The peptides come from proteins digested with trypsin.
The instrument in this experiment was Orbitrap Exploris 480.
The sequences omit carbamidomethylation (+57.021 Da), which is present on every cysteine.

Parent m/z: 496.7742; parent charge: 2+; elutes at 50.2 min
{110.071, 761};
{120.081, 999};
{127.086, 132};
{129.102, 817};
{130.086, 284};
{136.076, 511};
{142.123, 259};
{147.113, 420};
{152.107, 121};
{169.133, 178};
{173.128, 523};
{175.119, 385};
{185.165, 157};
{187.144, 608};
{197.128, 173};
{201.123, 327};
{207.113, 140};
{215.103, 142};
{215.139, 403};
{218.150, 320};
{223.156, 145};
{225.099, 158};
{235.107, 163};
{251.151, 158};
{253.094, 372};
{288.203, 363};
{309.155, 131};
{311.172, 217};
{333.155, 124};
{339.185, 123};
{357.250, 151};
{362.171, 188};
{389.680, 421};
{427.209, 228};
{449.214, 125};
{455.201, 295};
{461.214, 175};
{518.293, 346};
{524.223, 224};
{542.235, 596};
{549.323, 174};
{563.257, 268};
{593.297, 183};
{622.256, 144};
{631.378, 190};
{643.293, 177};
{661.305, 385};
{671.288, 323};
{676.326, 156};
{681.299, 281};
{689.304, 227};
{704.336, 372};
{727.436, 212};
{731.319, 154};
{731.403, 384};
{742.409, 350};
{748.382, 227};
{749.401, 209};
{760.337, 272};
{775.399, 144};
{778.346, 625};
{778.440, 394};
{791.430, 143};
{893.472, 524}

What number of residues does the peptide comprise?
It has 9 residues.

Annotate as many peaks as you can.
m/z 120.081: imm(F)
m/z 129.102: y1-H2O
m/z 130.086: y1-NH3
m/z 147.113: y1
m/z 201.123: y2-NH3
m/z 215.103: b2
m/z 218.150: y2
m/z 362.171: b3
m/z 518.293: y5
m/z 631.378: y6
m/z 775.399: b7
m/z 778.440: y7
m/z 893.472: y8

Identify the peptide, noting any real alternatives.
VDFIKGDAK 99%